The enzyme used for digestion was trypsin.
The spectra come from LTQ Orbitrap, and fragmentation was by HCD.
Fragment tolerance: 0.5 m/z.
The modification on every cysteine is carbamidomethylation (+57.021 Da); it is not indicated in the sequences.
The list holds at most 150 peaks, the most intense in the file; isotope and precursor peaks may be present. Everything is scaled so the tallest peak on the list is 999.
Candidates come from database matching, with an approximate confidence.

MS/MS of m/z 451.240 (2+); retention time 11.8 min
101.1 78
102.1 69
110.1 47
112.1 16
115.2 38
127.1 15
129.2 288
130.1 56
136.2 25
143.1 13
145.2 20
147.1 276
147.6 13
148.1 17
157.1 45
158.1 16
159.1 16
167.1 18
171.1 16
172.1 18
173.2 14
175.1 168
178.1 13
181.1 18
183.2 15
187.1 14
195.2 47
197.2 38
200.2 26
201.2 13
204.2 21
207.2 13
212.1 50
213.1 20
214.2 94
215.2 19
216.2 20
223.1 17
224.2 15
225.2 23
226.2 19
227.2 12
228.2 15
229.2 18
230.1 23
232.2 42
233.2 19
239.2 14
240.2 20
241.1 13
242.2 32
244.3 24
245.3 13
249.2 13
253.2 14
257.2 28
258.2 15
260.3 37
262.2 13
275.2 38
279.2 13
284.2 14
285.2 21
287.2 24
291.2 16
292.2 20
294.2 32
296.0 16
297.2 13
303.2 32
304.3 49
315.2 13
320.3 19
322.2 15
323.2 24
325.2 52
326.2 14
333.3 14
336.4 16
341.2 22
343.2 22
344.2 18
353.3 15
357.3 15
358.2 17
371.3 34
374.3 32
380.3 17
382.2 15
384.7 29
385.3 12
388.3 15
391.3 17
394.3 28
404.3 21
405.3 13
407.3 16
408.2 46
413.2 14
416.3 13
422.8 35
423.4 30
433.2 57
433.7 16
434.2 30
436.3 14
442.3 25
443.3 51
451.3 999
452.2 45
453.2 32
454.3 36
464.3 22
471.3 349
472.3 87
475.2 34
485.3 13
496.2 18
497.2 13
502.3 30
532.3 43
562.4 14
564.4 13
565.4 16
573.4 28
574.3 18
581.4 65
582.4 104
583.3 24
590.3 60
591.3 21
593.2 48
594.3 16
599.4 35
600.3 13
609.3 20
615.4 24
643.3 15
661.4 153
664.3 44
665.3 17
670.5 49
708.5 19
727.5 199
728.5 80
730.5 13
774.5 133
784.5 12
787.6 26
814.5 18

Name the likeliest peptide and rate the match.
SSGAQPNLK
Probability correct: 0.99

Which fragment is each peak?
mz,ion
129.2,y1-18
147.1,y1 or a2
157.1,b2-18
175.1,b2
204.2,a3
214.2,b3-18
232.2,b3
242.2,y2-18
260.3,y2
275.2,a4
285.2,b4-18
303.2,b4
374.3,y3
454.3,y4-17
471.3,y4
472.3,y4 isotope
582.4,y5-17
583.3,y5-17 isotope
599.4,y5
600.3,y5 isotope
670.5,y6
727.5,y7
728.5,y7 isotope
814.5,y8